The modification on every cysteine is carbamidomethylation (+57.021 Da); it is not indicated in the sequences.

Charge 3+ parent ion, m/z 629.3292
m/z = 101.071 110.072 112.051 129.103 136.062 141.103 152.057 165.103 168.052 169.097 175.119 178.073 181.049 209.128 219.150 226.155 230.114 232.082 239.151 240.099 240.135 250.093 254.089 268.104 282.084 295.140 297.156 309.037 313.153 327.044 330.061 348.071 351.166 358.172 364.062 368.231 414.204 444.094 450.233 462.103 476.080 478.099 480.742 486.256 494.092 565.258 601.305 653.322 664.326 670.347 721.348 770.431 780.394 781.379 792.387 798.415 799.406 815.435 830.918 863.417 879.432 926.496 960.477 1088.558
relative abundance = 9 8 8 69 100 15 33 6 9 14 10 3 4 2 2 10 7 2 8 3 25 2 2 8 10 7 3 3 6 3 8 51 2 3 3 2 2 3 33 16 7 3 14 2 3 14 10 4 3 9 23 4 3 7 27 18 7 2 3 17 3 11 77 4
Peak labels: 101.071 -> Imm-Q; 175.119 -> y1; 209.128 -> b2-NH3; 226.155 -> b2; 240.135 -> internal-PAA; 295.140 -> internal-PSQ-H2O; 297.156 -> internal-PAAG; 313.153 -> internal-PSQ; 358.172 -> internal-QTQ; 368.231 -> internal-KPAA; 450.233 -> y4; 480.742 -> y10²⁺; 565.258 -> y5; 653.322 -> b6-NH3; 664.326 -> y6; 670.347 -> b6; 721.348 -> y7; 780.394 -> b7-H2O; 781.379 -> b7-NH3; 792.387 -> y8; 798.415 -> b7; 830.918 -> y16²⁺; 863.417 -> y9; 879.432 -> y17²⁺; 926.496 -> b8; 960.477 -> y10; 1088.558 -> y11
Sequence: KPSQTQQKPAAGVDSTSR
Confidence: confident, 99%
Precursor mass error: +0.2 ppm | Matched intensity: 44% | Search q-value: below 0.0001 | Source protein: Uncharacterized protein (NCU05219, V5IP34) | Residues: 1054-1071 | Protein's organism: Neurospora crassa

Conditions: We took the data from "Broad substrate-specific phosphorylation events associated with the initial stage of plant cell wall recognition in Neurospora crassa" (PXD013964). The sample originates from Neurospora crassa. Recorded for this sample: strain: FGSC 2489; genotype: wild type; medium: Vogel's salts, pre-grown on 2% sucrose; treatment: cellobiose; dose: 0.5%; time: 2 minute. Protease: trypsin. Analysis was carried out on Q Exactive.